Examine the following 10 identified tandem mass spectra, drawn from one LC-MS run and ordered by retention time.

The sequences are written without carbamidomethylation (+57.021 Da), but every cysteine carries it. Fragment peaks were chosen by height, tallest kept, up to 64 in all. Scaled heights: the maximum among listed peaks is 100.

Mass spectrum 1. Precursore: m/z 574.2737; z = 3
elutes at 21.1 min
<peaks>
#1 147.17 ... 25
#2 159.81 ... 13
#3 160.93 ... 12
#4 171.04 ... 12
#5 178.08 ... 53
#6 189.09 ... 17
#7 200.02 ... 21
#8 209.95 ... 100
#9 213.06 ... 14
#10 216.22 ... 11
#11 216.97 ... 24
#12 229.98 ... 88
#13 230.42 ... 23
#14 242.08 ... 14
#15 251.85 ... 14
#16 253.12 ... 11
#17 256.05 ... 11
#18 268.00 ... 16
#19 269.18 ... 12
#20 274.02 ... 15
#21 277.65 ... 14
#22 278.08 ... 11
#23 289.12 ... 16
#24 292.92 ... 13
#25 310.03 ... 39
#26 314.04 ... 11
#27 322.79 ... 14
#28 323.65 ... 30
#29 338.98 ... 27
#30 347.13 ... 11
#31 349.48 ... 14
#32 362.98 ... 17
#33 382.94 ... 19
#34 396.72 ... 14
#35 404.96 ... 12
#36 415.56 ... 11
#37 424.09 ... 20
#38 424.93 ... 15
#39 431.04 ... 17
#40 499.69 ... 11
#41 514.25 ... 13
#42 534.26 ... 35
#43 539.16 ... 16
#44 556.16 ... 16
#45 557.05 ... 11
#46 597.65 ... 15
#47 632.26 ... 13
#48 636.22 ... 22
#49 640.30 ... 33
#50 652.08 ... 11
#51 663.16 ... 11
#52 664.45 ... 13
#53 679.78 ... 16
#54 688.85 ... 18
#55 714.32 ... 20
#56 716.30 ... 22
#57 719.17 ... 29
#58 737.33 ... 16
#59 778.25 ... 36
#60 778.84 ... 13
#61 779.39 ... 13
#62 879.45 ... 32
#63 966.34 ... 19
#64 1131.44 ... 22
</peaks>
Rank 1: ESKPPDTSTDECKVK
Chance of being right: 99%
Cleavages seen: 10 of 14
Annotation:
y1: 147.17
a2: 189.09
b2: 216.97
b4-H2O: 424.09
y4: 534.26
b5: 539.16
b6-H2O: 636.22
y11++: 640.30
y5: 663.16
y12++: 688.85
b7-H2O: 737.33
y6: 778.25
y7: 879.45
y8: 966.34

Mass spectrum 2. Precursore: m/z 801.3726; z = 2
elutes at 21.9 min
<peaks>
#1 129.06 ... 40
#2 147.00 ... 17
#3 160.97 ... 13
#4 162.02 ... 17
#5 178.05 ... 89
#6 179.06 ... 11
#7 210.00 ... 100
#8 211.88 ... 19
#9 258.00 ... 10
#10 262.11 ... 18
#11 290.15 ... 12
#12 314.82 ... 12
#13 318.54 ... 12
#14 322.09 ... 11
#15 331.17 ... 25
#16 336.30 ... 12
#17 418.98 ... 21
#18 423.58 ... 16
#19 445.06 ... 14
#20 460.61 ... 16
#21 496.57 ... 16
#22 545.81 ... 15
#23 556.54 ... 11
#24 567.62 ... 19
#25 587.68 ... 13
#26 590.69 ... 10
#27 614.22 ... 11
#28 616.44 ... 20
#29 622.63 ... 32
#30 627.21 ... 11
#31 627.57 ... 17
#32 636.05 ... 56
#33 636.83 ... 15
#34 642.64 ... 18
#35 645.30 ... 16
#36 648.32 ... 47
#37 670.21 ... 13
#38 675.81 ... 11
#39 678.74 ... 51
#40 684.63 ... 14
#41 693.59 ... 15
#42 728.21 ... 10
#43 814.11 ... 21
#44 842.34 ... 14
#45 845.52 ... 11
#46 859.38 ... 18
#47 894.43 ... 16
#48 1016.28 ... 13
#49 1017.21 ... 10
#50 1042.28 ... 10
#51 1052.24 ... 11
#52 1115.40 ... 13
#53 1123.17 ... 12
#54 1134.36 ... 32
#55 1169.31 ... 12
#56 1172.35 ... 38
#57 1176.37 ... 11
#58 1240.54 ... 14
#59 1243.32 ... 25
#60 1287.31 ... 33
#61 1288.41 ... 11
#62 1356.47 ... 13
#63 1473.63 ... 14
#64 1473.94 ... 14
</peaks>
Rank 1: KSVDDYHECHLAK
Chance of being right: 99%
Cleavages seen: 7 of 12
Annotation:
y1-H2O: 129.06
y1: 147.00
y3: 331.17
b9++: 567.62
b10++: 636.05
b12++ or y12-H2O++: 728.21
y7: 894.43
b9: 1134.36
y9: 1172.35
y10: 1287.31
y10 isotope: 1288.41
a11: 1356.47
y12: 1473.63

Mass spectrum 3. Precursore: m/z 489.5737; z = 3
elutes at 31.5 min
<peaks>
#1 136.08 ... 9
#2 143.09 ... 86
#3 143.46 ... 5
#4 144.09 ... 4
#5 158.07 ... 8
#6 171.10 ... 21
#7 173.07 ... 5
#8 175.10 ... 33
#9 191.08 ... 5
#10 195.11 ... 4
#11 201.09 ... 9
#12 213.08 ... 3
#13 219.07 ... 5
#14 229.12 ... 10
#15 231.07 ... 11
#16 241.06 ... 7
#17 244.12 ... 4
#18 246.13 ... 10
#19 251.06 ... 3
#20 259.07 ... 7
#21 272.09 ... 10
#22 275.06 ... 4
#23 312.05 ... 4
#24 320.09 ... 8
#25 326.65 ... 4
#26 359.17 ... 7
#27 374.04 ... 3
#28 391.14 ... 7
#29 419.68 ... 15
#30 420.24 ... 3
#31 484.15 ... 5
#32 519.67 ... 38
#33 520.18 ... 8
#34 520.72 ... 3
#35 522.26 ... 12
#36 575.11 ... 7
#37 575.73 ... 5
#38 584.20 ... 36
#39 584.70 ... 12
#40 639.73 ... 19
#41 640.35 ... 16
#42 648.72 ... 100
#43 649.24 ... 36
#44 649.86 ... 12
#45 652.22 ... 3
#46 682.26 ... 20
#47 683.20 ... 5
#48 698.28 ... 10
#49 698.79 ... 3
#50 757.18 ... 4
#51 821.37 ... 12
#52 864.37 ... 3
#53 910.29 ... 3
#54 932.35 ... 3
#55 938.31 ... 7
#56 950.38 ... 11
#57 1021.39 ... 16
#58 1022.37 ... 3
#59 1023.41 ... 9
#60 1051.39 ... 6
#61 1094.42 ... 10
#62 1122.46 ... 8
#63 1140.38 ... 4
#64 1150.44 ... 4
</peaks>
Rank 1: AVEEAERCYLAR
Chance of being right: 99%
Cleavages seen: 10 of 11
Annotation:
Imm-Y: 136.08
a2: 143.09
y1-NH3: 158.07
b2: 171.10
y1: 175.10
y2-NH3: 229.12
y2: 246.13
a3: 272.09
y3: 359.17
y6++: 419.68
y8++: 519.67
y4: 522.26
y9++: 584.20
y10-H2O++: 639.73
y10++: 648.72
y5: 682.26
y5 isotope: 683.20
y11++: 698.28
y6-NH3: 821.37
y7-NH3: 950.38

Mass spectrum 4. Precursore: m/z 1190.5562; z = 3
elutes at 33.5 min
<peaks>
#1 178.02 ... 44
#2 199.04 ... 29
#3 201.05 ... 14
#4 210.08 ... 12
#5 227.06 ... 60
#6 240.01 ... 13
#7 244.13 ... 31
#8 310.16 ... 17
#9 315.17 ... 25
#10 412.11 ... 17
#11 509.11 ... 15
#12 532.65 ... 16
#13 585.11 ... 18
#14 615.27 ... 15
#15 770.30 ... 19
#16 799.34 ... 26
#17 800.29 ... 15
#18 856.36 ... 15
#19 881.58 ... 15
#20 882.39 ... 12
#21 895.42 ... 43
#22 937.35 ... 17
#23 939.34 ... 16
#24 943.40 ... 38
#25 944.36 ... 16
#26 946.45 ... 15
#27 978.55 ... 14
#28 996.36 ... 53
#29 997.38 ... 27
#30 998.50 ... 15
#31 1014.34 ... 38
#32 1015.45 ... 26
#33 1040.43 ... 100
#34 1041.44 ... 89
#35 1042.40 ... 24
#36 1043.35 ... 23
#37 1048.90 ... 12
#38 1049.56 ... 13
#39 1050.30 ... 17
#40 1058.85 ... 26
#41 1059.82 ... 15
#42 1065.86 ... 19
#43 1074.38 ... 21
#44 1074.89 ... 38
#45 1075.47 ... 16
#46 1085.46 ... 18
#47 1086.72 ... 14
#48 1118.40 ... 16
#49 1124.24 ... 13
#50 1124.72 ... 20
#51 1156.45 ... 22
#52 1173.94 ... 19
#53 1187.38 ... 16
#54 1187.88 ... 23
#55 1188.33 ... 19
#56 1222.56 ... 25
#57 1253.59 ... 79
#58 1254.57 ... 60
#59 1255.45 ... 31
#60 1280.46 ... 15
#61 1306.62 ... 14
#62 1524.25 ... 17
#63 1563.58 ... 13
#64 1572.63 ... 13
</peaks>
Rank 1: AEPEPTEGAEGKPEPPKDAEQEPAAASGPSAGGDAPK
Chance of being right: 90%
Cleavages seen: 15 of 36
Annotation:
b2: 201.05
y2-NH3: 227.06
y2: 244.13
y3: 315.17
y4-H2O: 412.11
y7: 615.27
y9: 799.34
y9 isotope: 800.29
y10: 856.36
y11: 943.40
y11 isotope: 944.36
y12: 1014.34
y12 isotope: 1015.45
a11: 1040.43
b11-H2O: 1050.30
y23++: 1074.89
y13: 1085.46
y14: 1156.45
y25++: 1187.88
y15: 1253.59
y15 isotope: 1254.57
y27++: 1280.46
y33++: 1572.63

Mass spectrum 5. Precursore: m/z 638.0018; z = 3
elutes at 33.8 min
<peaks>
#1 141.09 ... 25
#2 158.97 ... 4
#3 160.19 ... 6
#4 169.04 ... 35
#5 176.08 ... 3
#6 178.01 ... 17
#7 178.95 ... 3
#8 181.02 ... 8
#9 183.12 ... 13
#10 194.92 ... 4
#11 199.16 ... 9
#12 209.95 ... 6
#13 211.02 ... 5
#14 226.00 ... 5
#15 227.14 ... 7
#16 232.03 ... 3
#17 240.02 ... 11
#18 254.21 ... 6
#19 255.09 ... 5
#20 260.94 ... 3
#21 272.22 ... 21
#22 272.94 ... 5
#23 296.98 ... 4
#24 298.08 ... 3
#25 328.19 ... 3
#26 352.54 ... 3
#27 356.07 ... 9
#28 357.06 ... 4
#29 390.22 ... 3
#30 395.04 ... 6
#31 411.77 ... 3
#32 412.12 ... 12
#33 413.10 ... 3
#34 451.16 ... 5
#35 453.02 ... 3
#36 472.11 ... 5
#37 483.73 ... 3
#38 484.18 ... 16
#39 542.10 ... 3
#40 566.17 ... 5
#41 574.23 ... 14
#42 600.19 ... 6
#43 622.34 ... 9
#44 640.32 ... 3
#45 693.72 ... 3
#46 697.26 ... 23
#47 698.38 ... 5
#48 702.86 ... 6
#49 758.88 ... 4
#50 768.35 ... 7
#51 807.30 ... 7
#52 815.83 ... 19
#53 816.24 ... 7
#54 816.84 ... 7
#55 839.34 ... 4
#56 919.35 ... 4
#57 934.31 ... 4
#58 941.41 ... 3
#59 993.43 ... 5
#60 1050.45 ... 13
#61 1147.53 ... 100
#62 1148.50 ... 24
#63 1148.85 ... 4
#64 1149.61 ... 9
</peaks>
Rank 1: APLPEEKPGPGAAPQAEPR
Chance of being right: 99%
Cleavages seen: 12 of 18
Annotation:
a2: 141.09
b2: 169.04
y2: 272.22
y4: 472.11
y12++: 574.23
y5: 600.19
y6: 697.26
y6 isotope: 698.38
y14++: 702.86
y7: 768.35
y16++: 815.83
y8: 839.34
b9: 919.35
y10: 993.43
y11: 1050.45
y12: 1147.53
y12 isotope: 1148.50

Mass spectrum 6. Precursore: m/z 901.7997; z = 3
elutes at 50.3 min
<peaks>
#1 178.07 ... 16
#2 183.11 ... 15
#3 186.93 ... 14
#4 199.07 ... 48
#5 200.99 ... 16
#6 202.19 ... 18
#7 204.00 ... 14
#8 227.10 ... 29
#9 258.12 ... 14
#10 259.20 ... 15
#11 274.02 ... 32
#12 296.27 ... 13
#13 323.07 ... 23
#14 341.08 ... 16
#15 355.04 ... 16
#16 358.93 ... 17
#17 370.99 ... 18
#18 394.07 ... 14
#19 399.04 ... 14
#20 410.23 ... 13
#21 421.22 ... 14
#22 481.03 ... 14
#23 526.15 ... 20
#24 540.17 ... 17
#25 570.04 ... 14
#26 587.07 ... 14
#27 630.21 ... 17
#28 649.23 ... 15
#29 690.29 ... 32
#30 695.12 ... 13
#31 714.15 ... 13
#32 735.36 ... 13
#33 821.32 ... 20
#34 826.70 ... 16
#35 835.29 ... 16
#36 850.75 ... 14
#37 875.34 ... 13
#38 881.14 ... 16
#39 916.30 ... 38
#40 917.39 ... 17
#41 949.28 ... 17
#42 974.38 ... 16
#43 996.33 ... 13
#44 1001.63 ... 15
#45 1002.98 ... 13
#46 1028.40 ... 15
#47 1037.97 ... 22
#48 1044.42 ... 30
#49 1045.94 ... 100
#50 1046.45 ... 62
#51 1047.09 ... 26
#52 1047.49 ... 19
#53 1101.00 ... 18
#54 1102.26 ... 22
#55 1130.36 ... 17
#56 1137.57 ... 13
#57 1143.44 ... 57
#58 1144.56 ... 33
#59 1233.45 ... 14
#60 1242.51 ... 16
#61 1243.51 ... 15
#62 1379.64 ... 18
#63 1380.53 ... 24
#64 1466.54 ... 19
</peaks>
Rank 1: LLSNGQPLTQGAGSHVVQNGDNLEVR
Chance of being right: 90%
Cleavages seen: 11 of 25
Annotation:
a2: 199.07
y3++: 202.19
b2: 227.10
y2: 274.02
y5: 630.21
y12++: 690.29
b17-H2O++: 821.32
y16++ or y24+++: 826.70
y8: 916.30
y8 isotope: 917.39
b21-H2O++: 1028.40
y9: 1044.42
y20++: 1045.94
y21-H2O++: 1101.00
y10: 1143.44
y10 isotope: 1144.56
y11: 1242.51
y11 isotope: 1243.51
y12: 1379.64
y13: 1466.54

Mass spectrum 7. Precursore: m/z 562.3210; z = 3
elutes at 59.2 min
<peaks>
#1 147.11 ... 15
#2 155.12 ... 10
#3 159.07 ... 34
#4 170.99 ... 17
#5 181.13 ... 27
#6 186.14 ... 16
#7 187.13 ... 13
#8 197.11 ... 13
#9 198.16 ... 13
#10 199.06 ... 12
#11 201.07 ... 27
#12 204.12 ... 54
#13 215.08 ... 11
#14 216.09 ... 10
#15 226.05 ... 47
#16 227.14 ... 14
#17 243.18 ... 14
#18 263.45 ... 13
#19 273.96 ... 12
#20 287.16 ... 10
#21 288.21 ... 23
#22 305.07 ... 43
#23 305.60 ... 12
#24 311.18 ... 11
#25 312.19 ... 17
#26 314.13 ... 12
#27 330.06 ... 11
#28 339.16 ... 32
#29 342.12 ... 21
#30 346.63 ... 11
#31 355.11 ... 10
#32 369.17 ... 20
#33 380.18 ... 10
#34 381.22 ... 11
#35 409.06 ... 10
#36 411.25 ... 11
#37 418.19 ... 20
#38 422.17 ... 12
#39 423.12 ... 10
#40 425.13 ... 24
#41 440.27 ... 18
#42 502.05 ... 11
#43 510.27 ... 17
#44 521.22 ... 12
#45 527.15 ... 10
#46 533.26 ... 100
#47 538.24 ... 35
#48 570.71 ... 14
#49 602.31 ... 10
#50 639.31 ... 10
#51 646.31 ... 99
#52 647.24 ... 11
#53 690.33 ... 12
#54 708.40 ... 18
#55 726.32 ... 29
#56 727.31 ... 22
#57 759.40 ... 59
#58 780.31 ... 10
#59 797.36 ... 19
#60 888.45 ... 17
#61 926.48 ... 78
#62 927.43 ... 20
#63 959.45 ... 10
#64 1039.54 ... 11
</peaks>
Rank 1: KAPQLTSAELIDLTGK
Chance of being right: 99%
Cleavages seen: 12 of 15
Annotation:
y1: 147.11
y2: 204.12
y3: 305.07
y7++: 380.18
y4: 418.19
b4: 425.13
a5: 510.27
b5-NH3: 521.22
y5: 533.26
b5: 538.24
b6: 639.31
y6: 646.31
y6 isotope: 647.24
b7: 726.32
y7: 759.40
b8: 797.36
y8: 888.45
b9: 926.48
b9 isotope: 927.43
y9: 959.45
b10: 1039.54

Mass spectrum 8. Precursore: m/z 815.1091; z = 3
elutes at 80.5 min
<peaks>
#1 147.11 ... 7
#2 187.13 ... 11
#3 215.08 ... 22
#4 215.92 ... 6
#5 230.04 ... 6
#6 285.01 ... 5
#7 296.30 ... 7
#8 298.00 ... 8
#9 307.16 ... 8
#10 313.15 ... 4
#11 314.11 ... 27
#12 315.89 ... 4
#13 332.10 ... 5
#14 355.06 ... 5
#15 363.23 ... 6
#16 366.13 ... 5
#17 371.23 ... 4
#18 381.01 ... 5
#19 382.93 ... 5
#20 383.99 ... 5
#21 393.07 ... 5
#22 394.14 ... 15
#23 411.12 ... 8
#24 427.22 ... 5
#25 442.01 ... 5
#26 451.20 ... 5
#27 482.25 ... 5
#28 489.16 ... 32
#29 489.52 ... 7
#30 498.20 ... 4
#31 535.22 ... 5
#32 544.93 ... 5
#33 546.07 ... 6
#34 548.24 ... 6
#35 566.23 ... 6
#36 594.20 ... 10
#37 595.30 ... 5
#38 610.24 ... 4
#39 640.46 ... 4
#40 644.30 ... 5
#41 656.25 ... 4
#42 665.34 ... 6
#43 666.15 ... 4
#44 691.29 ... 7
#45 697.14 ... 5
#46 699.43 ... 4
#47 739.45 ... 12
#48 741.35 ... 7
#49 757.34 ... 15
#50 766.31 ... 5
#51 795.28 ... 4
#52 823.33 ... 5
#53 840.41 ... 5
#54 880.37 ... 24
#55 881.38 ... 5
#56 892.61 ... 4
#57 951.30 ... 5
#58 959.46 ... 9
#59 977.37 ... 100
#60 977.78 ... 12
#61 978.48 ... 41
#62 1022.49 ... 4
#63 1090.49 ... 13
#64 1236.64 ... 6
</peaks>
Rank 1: DVVLTQTPLSLSVIPGGTASISCK
Chance of being right: 99%
Cleavages seen: 15 of 23
Annotation:
y1: 147.11
a2: 187.13
b2: 215.08
y2: 307.16
b3: 314.11
y3: 394.14
b4: 427.22
y10++ or y4-H2O: 489.16
y5: 594.20
b6: 656.25
y6: 665.34
b7: 757.34
y7: 766.31
y8: 823.33
y9: 880.37
y9 isotope: 881.38
y10-H2O: 959.46
y10: 977.37
y11: 1090.49
b12-H2O: 1236.64

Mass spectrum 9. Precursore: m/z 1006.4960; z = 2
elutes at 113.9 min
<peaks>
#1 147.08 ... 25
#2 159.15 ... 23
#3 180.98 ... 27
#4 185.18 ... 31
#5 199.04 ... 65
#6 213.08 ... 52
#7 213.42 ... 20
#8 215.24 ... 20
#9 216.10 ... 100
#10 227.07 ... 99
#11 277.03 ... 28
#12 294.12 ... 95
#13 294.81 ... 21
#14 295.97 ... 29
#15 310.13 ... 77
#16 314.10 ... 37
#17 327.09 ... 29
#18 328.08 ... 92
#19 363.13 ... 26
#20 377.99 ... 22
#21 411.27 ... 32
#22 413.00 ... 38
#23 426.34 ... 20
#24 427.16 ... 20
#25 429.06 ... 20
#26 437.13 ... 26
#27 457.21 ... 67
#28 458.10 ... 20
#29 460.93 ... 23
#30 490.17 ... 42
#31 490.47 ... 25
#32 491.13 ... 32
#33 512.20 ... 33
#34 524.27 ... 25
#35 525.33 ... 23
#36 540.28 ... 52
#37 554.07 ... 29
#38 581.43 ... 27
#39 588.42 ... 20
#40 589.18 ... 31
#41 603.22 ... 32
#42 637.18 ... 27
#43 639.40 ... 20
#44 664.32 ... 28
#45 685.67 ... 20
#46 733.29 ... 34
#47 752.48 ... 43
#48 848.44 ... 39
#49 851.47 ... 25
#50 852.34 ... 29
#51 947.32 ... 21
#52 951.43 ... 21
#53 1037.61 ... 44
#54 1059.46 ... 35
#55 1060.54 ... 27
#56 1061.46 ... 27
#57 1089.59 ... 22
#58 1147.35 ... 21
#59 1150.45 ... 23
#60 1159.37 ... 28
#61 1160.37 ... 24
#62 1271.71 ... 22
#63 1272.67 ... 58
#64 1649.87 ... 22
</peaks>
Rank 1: SQFPESWLWTIIDDFK
Chance of being right: 99%
Cleavages seen: 10 of 15
Annotation:
y1: 147.08
Imm-W: 159.15
b2-NH3: 199.04
b2: 216.10
y2-NH3: 277.03
y2: 294.12
b3: 363.13
y4: 524.27
b5: 589.18
y5: 637.18
y7: 851.47
y8: 1037.61
y9: 1150.45
y13: 1649.87

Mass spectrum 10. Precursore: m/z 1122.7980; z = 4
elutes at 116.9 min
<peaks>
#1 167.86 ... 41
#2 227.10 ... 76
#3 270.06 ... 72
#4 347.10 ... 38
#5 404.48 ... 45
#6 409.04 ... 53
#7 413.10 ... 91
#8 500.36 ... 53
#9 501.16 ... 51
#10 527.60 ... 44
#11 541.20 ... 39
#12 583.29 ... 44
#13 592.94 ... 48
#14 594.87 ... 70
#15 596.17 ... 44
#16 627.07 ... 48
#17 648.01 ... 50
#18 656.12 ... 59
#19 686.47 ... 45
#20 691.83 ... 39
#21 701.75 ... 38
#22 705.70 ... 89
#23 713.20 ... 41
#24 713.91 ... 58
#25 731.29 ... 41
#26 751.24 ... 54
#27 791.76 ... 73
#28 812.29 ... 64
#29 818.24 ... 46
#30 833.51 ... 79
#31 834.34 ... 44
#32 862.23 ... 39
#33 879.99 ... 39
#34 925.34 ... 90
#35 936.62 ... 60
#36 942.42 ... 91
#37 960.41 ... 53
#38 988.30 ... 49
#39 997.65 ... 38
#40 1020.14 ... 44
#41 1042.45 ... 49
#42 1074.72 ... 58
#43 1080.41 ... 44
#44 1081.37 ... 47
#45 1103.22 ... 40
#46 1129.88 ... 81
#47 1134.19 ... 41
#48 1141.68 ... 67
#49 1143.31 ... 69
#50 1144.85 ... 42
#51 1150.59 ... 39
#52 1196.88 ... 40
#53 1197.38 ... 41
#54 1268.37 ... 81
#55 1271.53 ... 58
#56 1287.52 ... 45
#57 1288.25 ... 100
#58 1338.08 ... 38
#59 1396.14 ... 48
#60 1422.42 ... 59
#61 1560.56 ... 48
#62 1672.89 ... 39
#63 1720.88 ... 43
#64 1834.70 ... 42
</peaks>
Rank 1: DTLTISGKPEVTCVVVDVGQDDPEVQFSWFVDNVEVHTAR
Chance of being right: 90%
Cleavages seen: 10 of 39
Annotation:
y3: 347.10
b8++: 409.04
y5: 583.29
b13++: 701.75
y8: 925.34
b10: 1042.45
b11: 1141.68
y22++: 1288.25
y23++: 1338.08
y15: 1834.70

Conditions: Proteins were cut into peptides with trypsin. The peptide ions were fragmented by HCD. Fragment m/z values are accurate only to about 0.5.